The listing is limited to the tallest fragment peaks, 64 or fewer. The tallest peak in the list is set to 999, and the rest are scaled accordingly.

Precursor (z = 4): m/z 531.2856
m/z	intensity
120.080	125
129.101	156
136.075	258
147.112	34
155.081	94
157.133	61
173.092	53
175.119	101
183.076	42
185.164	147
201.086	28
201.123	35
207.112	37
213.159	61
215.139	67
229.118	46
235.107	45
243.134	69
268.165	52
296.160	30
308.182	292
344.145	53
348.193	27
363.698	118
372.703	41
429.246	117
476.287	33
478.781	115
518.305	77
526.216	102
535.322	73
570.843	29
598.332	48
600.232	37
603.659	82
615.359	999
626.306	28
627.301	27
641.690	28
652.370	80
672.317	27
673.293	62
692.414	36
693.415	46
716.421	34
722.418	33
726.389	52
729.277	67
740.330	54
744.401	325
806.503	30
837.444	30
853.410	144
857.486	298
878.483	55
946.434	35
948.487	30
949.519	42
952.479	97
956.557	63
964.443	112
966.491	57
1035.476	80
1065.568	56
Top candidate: EAIDDFKYALVLEPTNKR
Probability: 99%
Lower-ranked matches: none
Elemental formula: C96H152N24O30
Error: +1.3 ppm
Cleavages seen: 12 of 17
Precursor neutral mass: 2121.113 Da
Assignments: [(615.359, "y5"), (744.401, "y6"), (857.486, "y7"), (308.182, "y5++"), (136.075, "Y immonium"), (185.164, "LV-CO internal"), (120.080, "F immonium"), (363.698, "y6-H2O++"), (429.246, "y7++"), (478.781, "y8++"), (964.443, "b8-H2O"), (526.216, "b5-H2O"), (175.119, "y1"), (603.659, "y15+++"), (1035.476, "b9-H2O"), (652.370, "y11++"), (518.305, "y4"), (535.322, "y9++"), (243.134, "LE internal"), (215.139, "LE-CO internal"), (956.557, "y8"), (213.159, "LV internal"), (344.145, "IDD internal"), (173.092, "a2"), (726.389, "y6-H2O"), (598.332, "y5-NH3"), (229.118, "ID internal"), (235.107, "YA internal"), (183.076, "b2-H2O"), (372.703, "y6++"), (207.112, "YA-CO internal"), (201.123, "ID-CO internal"), (716.421, "y12++"), (476.287, "KYAL internal"), (296.160, "b3-H2O"), (570.843, "y10++"), (201.086, "b2"), (348.193, "YAL internal")]

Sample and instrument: Sampled organism(s): Lathyrus oleraceus. Experimental condition: material: chloroplast membrane fraction; extract: sucrose gradient membrane fraction, in-gel tryptic digest. The protease here was trypsin. Mass spectrometer: Orbitrap Eclipse.